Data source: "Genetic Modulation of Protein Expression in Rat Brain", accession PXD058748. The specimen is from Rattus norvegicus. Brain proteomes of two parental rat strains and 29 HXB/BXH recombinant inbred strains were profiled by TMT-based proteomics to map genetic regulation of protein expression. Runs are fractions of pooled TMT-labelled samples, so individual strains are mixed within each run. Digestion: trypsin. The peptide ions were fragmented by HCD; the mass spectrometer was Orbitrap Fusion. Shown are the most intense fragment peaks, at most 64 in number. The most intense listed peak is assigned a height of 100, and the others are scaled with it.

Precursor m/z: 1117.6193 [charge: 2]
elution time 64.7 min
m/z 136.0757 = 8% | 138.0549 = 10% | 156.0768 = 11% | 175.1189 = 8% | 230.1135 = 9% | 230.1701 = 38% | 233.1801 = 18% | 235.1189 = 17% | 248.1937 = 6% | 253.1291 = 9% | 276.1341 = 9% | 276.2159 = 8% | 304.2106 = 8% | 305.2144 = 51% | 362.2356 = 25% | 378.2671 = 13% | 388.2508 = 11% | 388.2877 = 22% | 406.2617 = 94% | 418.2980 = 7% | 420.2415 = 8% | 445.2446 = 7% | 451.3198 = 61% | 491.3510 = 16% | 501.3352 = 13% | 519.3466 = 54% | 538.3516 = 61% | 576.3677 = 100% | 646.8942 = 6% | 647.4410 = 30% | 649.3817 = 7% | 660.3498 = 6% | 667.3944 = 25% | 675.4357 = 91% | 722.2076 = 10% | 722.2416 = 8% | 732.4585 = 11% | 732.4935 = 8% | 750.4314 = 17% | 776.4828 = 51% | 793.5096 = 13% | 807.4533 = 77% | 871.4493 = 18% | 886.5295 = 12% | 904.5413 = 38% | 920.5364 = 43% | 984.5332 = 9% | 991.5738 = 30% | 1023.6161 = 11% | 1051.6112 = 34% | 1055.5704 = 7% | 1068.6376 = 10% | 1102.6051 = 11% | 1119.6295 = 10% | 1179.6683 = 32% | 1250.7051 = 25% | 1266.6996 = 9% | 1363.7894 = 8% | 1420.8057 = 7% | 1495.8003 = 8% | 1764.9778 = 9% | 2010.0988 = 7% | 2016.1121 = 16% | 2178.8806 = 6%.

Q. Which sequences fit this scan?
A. (tmtpro)-TLGVTQFQALGM(ox)ESK(tmtpro) - 0.99

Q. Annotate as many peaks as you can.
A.
m/z 230.1135: internal TQ
m/z 276.1341: internal QF
m/z 305.2144: whole tag
m/z 378.2671: a1
m/z 406.2617: b1
m/z 451.3198: y1
m/z 491.3510: a2
m/z 501.3352: b2-H2O
m/z 519.3466: b2
m/z 538.3516: y2
m/z 576.3677: b3
m/z 647.4410: a4
m/z 649.3817: y3-H2O
m/z 667.3944: y3
m/z 675.4357: b4
m/z 750.4314: y4-CH4SO
m/z 776.4828: b5
m/z 807.4533: y5-CH4SO
m/z 871.4493: y5
m/z 886.5295: b6-H2O
m/z 904.5413: b6
m/z 920.5364: y6-CH4SO
m/z 984.5332: y6
m/z 991.5738: y7-CH4SO
m/z 1023.6161: a7
m/z 1051.6112: b7
m/z 1055.5704: y7
m/z 1119.6295: y8-CH4SO
m/z 1179.6683: b8
m/z 1250.7051: b9
m/z 1266.6996: y9-CH4SO
m/z 1363.7894: b10
m/z 1420.8057: b11
m/z 1495.8003: y11-CH4SO
m/z 1764.9778: y14-CH4SO

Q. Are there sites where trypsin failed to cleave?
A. There are none.